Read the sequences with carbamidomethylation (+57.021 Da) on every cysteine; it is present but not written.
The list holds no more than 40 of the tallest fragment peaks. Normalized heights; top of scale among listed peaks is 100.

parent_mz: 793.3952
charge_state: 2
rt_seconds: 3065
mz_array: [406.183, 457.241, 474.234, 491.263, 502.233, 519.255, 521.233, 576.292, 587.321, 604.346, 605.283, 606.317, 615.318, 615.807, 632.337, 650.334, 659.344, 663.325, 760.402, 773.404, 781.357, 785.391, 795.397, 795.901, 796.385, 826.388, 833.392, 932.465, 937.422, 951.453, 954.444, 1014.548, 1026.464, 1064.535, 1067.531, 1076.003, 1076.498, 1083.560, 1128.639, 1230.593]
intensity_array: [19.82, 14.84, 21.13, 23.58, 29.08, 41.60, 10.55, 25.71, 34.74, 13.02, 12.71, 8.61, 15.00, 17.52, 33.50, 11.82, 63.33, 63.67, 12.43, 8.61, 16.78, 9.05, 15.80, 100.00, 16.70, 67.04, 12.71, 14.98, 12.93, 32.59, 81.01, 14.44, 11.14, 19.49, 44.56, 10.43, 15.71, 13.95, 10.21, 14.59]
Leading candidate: AGLNYIQYSAVCAR
Probability correct: 99%
Mods: only the fixed ones | Calculated mass: 1584.7719 Da | Mass error: +2.5 ppm | Backbone bonds with an ion: 7 of 13 | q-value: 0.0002 | Source protein: Sodium channel protein (IZO911_LOCUS24736, A0A814RC86) | Observed mass: 1584.776 Da | Peptide ends: one end was not made by the enzyme | Order not shown by the fragments: A1-N4, A10-V11, C12-R14
Assignments:
| m/z | ion |
|---|---|
| 406.183 | y3 |
| 491.263 | a5 |
| 502.233 | b5-17 |
| 519.255 | b5 |
| 576.292 | y5 |
| 604.346 | a6 |
| 615.318 | b6-17 |
| 615.807 | y10(2+) |
| 632.337 | b6 |
| 663.325 | y6 |
| 760.402 | b7 |
| 826.388 | y7 |
| 937.422 | y8-17 |
| 954.444 | y8 |
| 1067.531 | y9 |
| 1230.593 | y10 |

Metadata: The sample is from Adineta vaga. Sample conditions: material: whole animal soluble protein extract. Proteins were digested with trypsin. Instrument: timsTOF Pro.